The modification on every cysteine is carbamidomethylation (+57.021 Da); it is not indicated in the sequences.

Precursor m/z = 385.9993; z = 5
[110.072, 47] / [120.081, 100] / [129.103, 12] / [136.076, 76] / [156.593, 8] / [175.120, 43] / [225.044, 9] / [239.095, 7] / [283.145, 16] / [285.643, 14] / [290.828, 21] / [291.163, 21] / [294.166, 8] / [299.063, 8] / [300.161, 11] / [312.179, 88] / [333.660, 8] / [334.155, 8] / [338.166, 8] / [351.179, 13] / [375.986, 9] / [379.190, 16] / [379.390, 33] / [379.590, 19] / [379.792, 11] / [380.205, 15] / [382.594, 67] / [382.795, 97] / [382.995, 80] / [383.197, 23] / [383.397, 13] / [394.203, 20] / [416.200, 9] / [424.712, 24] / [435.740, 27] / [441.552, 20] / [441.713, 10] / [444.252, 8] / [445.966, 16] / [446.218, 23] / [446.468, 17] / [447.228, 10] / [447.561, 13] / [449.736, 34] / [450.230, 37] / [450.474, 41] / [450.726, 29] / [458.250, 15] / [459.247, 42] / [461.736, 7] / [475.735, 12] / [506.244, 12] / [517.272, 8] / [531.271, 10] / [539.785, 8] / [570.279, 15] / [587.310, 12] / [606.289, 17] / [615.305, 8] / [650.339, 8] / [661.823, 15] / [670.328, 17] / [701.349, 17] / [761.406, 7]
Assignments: 120.081 -> Imm-F | 382.795 -> p-NH3^5+ iso1 | 312.179 -> y2 | 382.995 -> p-NH3^5+ iso2 | 136.076 -> Imm-Y | 382.594 -> p-NH3^5+ | 110.072 -> Imm-H | 175.120 -> y1 | 459.247 -> y3 | 449.736 -> b7-NH3^2+ | 424.712 -> y6^2+ | 383.197 -> p-NH3^5+ iso3 | 701.349 -> y5 | 661.823 -> b10-NH3^2+ | 458.250 -> b7^2+ | 570.279 -> y4-NH3 | 285.643 -> y4-NH3^2+ | 351.179 -> y5^2+ | 447.561 -> b10^3+ iso1 | 587.310 -> y4 | 506.244 -> y7^2+ | 447.228 -> b10^3+ | 531.271 -> b8-NH3^2+ | 416.200 -> y6-NH3^2+ | 294.166 -> y2-H2O | 539.785 -> b8^2+ | 156.593 -> y2^2+ | 761.406 -> b6-NH3
Match: KINRHEHYFNQFHR - very strong
Modified residues: none | Elemental formula: C87H124N30O21 | Share of listed intensity explained: 62% | Backbone bonds with an ion: 7 of 13 | Protein's organism: Homo sapiens | Observed mass: 1924.960 Da | Order not fixed by the main ion series: K1-H7

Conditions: Source organism: Homo sapiens. Precursor fragmentation: HCD.